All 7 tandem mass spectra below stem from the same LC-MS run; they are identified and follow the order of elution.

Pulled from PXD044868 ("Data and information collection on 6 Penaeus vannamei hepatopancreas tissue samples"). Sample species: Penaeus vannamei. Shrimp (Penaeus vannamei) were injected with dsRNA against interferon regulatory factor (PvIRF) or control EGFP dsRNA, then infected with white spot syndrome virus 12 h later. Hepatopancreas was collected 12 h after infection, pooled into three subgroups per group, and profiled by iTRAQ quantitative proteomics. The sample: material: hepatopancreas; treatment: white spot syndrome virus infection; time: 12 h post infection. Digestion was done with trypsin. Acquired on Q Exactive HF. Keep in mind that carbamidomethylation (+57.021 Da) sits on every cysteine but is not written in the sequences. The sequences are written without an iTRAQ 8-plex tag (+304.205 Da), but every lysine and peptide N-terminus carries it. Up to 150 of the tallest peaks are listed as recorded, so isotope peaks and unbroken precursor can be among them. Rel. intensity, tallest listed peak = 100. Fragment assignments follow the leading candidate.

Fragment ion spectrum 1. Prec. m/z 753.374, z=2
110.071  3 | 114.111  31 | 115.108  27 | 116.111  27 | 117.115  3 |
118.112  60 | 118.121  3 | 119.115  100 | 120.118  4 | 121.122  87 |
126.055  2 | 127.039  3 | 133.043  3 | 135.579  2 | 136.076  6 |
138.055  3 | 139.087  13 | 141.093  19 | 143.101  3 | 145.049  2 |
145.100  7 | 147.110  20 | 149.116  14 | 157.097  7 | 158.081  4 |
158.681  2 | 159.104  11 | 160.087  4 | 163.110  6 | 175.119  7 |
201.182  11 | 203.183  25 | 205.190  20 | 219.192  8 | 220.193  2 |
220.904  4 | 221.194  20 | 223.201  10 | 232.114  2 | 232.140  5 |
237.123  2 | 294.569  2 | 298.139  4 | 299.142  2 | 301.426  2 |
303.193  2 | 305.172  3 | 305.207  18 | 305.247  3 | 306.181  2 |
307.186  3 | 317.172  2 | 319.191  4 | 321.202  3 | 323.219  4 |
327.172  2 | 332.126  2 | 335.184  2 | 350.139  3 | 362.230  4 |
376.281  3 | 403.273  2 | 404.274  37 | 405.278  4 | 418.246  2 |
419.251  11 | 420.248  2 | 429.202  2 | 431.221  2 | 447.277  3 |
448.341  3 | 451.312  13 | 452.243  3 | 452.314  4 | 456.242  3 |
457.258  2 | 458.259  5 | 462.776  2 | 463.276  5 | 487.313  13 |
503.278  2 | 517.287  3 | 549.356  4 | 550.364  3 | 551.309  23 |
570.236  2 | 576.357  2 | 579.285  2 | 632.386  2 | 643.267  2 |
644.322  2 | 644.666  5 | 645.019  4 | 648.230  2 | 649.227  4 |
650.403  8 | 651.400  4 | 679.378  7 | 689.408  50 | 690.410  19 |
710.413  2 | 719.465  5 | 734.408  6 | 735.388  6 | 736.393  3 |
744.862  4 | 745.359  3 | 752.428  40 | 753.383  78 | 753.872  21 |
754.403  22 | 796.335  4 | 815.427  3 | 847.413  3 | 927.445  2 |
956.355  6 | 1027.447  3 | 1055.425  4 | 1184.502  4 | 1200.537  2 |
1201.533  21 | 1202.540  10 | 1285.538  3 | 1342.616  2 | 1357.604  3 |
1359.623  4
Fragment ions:
- y1, 451.312
- y3, 710.413
- y5, 927.445
- b1, 419.251
- b2, 579.285
- b4, 796.335
- b5, 956.355
- b6, 1055.425
- precursor-NH3++, 744.862
- immonium C(cam), 133.043
- whole tag, 305.207
- reporter, 114.111
- reporter, 115.108
- reporter, 116.111
- reporter, 117.115
- reporter, 118.112
- reporter, 118.121
- reporter, 119.115
- reporter, 120.118
- reporter, 121.122
- y1 M+1, 452.314
- precursor-NH3++ M+1, 745.359
Candidates:
  NCGCCVK 90%
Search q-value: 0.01

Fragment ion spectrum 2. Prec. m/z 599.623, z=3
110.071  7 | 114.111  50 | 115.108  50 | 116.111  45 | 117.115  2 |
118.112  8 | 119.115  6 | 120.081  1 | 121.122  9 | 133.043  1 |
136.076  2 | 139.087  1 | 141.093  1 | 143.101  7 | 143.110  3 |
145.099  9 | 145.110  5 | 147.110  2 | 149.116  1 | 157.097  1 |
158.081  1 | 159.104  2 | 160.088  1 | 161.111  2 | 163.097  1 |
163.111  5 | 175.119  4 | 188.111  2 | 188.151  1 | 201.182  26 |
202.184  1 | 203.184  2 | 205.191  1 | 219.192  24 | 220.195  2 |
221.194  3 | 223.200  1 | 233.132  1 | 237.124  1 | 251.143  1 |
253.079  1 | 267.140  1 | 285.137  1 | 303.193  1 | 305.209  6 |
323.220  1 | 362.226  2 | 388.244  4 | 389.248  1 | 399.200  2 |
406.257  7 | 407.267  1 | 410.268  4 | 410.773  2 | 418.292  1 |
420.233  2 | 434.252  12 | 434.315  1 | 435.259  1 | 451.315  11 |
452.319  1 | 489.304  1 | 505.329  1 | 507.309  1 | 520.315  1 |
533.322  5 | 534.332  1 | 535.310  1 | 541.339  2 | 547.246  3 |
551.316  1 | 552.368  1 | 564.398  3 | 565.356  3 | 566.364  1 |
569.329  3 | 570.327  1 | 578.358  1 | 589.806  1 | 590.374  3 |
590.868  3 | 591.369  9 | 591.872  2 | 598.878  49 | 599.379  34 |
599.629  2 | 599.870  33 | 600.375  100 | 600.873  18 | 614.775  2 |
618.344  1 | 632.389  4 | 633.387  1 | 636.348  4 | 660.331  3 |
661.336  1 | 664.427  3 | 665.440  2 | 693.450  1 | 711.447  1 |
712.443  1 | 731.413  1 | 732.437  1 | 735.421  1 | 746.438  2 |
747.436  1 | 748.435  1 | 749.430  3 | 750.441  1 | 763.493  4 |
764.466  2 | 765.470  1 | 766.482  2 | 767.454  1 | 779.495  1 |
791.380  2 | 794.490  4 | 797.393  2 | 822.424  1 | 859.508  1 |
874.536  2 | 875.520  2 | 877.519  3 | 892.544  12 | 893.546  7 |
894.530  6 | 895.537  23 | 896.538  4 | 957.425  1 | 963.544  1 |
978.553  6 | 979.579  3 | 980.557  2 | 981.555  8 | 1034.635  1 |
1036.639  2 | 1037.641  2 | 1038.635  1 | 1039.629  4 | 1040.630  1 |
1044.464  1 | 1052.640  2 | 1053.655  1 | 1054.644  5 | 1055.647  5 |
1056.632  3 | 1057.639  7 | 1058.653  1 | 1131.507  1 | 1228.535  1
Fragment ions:
- y1, 175.119
- y4, 547.246
- y5, 660.331
- y6, 797.393
- y6++, 399.200
- y7, 957.425
- y8, 1044.464
- y10, 1228.535
- y10++, 614.775
- b1, 406.257
- b2, 569.329
- b2-H2O, 551.316
- b5-H2O, 822.424
- precursor+++, 599.629
- immonium H, 110.071
- immonium C(cam), 133.043
- immonium Y, 136.076
- reporter, 114.111
- reporter, 115.108
- reporter, 116.111
- reporter, 117.115
- reporter, 118.112
- reporter, 119.115
- reporter, 121.122
- y5 M+1, 661.336
Candidates:
  TYPSSCHLENER 90%
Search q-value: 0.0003

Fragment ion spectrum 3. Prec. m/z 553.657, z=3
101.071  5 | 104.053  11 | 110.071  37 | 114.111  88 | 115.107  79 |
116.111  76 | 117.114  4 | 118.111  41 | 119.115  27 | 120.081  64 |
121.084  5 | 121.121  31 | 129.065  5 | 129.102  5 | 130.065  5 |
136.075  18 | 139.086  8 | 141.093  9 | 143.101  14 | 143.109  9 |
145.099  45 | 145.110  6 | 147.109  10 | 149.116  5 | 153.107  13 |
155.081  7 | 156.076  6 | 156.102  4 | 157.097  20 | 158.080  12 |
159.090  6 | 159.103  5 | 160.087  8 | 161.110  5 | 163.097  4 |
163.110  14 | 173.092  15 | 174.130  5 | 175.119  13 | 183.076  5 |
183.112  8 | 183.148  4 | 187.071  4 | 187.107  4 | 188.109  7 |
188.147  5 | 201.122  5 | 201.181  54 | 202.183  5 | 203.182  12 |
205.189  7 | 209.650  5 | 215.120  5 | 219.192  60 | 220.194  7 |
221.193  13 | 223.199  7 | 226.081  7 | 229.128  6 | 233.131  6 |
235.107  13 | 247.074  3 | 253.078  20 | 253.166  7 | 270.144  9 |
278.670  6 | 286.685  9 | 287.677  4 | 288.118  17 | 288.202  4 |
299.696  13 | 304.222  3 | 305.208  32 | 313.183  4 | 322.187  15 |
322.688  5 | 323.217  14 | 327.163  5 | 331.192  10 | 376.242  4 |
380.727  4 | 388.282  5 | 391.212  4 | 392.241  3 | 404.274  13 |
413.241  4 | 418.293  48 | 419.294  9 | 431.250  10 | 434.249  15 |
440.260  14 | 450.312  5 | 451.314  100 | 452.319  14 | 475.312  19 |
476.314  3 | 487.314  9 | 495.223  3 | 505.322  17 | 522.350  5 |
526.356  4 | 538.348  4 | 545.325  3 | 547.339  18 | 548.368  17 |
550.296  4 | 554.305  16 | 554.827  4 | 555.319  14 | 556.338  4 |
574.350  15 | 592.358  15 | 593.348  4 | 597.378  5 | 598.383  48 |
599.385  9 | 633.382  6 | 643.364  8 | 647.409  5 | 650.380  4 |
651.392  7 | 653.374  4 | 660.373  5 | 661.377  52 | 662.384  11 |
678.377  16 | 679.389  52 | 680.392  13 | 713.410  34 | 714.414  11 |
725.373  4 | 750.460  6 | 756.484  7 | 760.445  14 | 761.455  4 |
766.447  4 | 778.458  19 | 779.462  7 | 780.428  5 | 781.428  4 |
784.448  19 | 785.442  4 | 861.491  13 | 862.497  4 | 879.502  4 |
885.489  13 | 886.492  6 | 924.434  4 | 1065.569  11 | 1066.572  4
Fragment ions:
- y1, 451.314
- y2, 538.348
- y3, 653.374
- y4, 766.447
- b1, 418.293
- b2, 505.322
- b3, 633.382
- b4, 780.428
- b2-H2O, 487.314
- immonium Q, 101.071
- immonium M, 104.053
- whole tag, 305.208
- reporter, 114.111
- reporter, 115.107
- reporter, 116.111
- reporter, 117.114
- reporter, 118.111
- reporter, 119.115
- reporter, 121.121
- b1 M+1, 419.294
- y1 M+1, 452.319
- b4 M+1, 781.428
Candidates:
  LSQM(ox)ILDSK 90%
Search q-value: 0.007

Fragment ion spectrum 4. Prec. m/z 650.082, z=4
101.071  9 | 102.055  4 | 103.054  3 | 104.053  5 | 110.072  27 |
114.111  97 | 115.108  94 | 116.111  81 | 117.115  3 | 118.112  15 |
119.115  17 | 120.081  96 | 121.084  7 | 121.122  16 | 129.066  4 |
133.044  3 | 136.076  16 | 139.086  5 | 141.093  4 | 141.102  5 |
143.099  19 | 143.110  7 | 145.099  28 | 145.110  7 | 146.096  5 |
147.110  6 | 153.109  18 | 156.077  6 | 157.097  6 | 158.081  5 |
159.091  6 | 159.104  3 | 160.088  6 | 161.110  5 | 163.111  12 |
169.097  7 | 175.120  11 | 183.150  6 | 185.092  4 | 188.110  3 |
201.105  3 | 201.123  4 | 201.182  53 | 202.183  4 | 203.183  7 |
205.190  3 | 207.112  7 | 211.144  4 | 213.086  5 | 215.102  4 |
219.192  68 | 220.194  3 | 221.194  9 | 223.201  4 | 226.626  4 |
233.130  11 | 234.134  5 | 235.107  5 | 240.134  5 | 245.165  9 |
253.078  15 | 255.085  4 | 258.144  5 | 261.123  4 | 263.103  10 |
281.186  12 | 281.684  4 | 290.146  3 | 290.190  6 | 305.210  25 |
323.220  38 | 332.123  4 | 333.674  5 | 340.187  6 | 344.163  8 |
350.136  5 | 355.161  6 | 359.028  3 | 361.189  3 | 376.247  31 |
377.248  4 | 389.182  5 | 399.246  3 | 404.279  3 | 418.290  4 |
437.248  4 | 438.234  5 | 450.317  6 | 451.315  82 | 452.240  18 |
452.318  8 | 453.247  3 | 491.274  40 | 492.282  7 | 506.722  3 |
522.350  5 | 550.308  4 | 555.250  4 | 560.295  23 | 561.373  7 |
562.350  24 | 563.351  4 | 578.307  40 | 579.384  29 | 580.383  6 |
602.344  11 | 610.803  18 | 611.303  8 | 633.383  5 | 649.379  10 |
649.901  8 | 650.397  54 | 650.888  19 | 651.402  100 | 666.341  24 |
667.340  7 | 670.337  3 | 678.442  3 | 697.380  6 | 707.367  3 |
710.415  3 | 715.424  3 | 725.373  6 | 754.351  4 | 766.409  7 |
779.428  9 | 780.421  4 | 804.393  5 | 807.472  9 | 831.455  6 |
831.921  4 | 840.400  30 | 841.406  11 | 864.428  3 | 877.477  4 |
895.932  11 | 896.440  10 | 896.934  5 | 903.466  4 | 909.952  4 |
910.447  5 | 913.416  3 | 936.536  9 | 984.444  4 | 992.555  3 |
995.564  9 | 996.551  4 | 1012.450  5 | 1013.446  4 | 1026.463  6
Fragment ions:
- y1, 451.315
- y2, 522.350
- y3, 579.384
- y3++, 290.190
- y4, 710.415
- y5, 807.472
- y13++, 909.952
- b1, 452.240
- b3, 666.341
- b4, 779.428
- b12++, 895.932
- y3-NH3, 562.350
- y3-NH3++, 281.684
- b3-CH4SO, 602.344
- b4-CH4SO, 715.424
- internal-PYQ, 389.182
- internal-PYQIDH, 754.351
- immonium Q, 101.071
- immonium E, 102.055
- immonium M, 104.053
- immonium H, 110.072
- immonium Y, 136.076
- whole tag, 305.210
- reporter, 114.111
- reporter, 115.108
- reporter, 116.111
- reporter, 117.115
- reporter, 118.112
- reporter, 119.115
- reporter, 121.122
- y1 M+1, 452.318
- b1 M+1, 453.247
- y3-NH3 M+1, 563.351
- y3 M+1, 580.383
- b3 M+1, 667.340
- b12++ M+1, 896.440
- y13++ M+1, 910.447
Candidates:
  M(ox)VDIPYQIDHEEPMGAK 90%
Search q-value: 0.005

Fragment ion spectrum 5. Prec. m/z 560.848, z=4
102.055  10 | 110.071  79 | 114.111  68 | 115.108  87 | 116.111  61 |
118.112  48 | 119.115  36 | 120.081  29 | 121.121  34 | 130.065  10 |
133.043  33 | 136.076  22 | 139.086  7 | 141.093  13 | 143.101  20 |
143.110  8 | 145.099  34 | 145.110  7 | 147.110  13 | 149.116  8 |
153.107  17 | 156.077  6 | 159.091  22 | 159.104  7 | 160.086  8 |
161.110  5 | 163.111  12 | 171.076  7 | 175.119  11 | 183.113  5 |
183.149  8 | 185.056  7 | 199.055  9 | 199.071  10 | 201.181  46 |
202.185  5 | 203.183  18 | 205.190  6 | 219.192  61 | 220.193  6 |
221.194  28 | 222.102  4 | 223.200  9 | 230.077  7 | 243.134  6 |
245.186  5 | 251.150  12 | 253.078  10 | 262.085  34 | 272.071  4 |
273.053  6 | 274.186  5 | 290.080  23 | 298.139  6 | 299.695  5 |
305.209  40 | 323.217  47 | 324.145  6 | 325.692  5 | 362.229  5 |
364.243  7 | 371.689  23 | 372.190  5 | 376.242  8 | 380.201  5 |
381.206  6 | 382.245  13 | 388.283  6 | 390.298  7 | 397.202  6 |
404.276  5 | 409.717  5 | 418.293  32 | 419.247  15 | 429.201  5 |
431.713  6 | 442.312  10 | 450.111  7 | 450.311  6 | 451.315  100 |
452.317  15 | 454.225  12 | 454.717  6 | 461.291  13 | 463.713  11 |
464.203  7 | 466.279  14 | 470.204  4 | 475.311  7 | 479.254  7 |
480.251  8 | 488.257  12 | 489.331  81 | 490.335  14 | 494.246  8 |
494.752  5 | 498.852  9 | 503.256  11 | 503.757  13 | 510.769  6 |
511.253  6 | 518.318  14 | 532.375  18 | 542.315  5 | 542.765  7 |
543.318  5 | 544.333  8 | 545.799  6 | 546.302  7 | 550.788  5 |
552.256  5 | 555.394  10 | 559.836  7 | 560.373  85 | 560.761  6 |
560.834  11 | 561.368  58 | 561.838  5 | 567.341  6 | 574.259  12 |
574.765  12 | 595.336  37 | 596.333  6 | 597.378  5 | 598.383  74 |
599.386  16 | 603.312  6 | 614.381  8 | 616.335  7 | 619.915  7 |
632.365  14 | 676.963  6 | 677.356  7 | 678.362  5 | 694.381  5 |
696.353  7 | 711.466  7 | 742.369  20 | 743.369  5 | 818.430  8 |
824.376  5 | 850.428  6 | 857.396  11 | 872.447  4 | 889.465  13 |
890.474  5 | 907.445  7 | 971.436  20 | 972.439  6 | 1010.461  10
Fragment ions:
- y1, 451.315
- y2++, 442.312
- y3++, 498.852
- y4++, 555.394
- y5++, 619.915
- b2, 518.318
- b3, 632.365
- b5, 818.430
- b6, 889.465
- b6-NH3, 872.447
- immonium E, 102.055
- whole tag, 305.209
- reporter, 114.111
- reporter, 115.108
- reporter, 116.111
- reporter, 118.112
- reporter, 119.115
- reporter, 121.121
- y1 M+1, 452.317
- b6 M+1, 890.474
Candidates:
  NVNEGALEILKK 90%
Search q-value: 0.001

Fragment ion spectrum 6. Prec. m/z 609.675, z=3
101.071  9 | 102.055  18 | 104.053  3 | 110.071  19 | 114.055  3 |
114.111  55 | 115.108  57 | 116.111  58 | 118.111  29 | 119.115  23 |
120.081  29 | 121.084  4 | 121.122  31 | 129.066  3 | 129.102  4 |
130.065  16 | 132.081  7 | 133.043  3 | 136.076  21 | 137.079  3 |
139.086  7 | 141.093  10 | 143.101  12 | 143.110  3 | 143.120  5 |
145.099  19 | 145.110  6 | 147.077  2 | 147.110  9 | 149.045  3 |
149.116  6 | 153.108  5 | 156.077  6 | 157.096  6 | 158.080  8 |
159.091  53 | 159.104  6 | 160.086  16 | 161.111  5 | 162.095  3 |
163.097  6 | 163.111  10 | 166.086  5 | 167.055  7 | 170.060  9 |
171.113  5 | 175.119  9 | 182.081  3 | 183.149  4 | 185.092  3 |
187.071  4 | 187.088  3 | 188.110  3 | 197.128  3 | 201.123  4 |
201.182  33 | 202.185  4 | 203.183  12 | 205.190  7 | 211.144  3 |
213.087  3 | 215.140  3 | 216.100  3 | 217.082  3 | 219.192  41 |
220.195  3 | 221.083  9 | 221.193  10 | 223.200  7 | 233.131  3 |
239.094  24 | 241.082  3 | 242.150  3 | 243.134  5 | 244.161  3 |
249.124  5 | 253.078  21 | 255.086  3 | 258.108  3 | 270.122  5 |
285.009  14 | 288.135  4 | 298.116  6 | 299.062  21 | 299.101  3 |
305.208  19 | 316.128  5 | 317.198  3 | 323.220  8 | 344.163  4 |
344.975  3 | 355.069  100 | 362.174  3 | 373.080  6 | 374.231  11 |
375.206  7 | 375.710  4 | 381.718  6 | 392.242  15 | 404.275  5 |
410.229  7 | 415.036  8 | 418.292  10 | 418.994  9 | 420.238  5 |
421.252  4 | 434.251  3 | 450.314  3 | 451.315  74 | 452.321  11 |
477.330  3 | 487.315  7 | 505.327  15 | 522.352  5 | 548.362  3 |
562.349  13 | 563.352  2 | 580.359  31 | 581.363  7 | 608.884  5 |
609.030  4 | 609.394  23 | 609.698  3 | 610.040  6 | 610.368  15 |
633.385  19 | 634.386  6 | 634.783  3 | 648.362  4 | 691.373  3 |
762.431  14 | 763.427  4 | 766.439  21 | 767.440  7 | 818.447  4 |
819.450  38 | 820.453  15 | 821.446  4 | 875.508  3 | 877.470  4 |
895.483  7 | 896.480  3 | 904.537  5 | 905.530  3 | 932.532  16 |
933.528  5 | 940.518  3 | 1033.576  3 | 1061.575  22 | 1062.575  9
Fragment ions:
- y1, 451.315
- y2, 580.359
- y3, 766.439
- y4, 895.483
- b1, 392.242
- b2, 505.327
- b3, 633.385
- b4, 762.431
- b5, 819.450
- b6, 932.532
- b7, 1061.575
- y2-H2O, 562.349
- y3-NH3++, 375.206
- y4-H2O, 877.470
- b2-H2O, 487.315
- a2, 477.330
- a6, 904.537
- a7, 1033.576
- immonium Q, 101.071
- immonium E, 102.055
- immonium W, 159.091
- reporter, 114.111
- reporter, 115.108
- reporter, 116.111
- reporter, 118.111
- reporter, 119.115
- reporter, 121.122
- y3-NH3++ M+1, 375.710
- y1 M+1, 452.321
- y2-H2O M+1, 563.352
- y2 M+1, 581.363
- b3 M+1, 634.386
- y3 M+1, 767.440
- b5 M+1, 820.453
- y4 M+1, 896.480
- b6 M+1, 933.528
- b7 M+1, 1062.575
Candidates:
  SLQEGLEWEK 99%
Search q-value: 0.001

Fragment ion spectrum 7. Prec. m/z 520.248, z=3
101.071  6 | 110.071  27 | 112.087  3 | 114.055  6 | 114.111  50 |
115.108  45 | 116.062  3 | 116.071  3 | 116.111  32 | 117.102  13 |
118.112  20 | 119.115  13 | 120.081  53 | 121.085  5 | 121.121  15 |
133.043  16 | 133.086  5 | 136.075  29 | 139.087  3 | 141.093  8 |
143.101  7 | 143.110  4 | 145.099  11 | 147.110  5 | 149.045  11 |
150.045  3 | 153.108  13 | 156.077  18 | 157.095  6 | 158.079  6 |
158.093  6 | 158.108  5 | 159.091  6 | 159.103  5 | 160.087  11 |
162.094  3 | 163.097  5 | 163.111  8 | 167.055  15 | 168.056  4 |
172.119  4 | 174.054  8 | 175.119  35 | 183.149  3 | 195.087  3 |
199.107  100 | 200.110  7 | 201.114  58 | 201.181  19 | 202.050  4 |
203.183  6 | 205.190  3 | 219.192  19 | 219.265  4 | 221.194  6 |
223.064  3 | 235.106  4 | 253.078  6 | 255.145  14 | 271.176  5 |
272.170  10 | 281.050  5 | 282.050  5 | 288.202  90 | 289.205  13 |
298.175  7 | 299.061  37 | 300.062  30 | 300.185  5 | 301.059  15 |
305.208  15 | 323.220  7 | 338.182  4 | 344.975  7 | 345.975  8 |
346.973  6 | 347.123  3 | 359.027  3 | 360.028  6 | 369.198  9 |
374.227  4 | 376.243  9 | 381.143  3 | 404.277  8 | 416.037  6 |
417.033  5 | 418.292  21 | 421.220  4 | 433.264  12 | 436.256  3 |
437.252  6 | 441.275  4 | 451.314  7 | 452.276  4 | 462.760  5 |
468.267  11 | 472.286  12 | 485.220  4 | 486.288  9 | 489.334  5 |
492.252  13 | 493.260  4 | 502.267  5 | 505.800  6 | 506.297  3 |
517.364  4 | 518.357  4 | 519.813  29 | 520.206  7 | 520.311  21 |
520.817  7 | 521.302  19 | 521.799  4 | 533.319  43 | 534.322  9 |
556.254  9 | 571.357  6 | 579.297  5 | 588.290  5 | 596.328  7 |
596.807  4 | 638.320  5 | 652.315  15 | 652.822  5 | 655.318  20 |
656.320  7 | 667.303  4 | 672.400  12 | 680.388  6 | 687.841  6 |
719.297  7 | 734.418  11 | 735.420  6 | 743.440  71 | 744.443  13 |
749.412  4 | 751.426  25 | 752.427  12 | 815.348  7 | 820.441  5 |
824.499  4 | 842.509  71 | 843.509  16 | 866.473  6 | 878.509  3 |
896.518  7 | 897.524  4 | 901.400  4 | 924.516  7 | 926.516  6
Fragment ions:
- y1, 175.119
- y2, 338.182
- y3, 485.220
- y4, 556.254
- b1, 418.292
- b2, 533.319
- b3, 680.388
- y1-NH3, 158.093
- y3-CH4SO, 421.220
- y4-CH4SO, 492.252
- y5-CH4SO, 655.318
- y6-CH4SO, 815.348
- immonium R-NH3, 112.087
- immonium C(cam), 133.043
- immonium Y, 136.075
- reporter, 114.111
- reporter, 115.108
- reporter, 116.111
- reporter, 117.102
- reporter, 118.112
- reporter, 119.115
- reporter, 121.121
- y4-CH4SO M+1, 493.260
- b2 M+1, 534.322
- y5-CH4SO M+1, 656.320
Candidates:
  LDFCYAM(ox)YR 90%
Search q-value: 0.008